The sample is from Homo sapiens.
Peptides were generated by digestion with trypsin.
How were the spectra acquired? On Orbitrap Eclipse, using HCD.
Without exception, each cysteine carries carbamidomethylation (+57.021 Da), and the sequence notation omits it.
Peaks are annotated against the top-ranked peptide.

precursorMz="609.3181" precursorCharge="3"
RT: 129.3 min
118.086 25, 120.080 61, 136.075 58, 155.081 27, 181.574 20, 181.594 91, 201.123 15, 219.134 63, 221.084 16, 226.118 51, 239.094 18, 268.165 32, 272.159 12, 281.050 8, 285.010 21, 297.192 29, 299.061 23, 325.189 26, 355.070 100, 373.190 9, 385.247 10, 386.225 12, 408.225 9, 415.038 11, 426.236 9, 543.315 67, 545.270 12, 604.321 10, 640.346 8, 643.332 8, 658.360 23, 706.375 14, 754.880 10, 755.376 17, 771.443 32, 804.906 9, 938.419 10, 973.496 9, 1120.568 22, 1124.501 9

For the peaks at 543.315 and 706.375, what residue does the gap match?
The gap amounts to 163.060; the matching residue is tyrosine (Y) at residue mass 163.063.

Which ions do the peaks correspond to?
| m/z | ion |
|---|---|
| 118.086 | y1 |
| 219.134 | y2 |
| 543.315 | y6 |
| 706.375 | y7 |
| 385.247 | b4 |
| 545.270 | b5 |
| 658.360 | b6 |
| 771.443 | b7 |
| 973.496 | b9 |
| 1120.568 | b10 |
| 201.123 | y2-H2O |
| 155.081 | b2-H2O |
| 268.165 | b3-H2O |
| 640.346 | b6-H2O |
| 226.118 | PGA internal |
| 272.159 | AVT internal |
| 325.189 | PGAV internal |
| 373.190 | LVC internal |
| 426.236 | PGAVT internal |
| 120.080 | imm F |
| 136.075 | imm Y |

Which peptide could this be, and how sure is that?
ATLVCLISDFYPGAVTV, probability 99%

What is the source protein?
Immunoglobulin lambda-1 light chain (P0DOX8), residues 134 to 150 (shared; other genes: 4).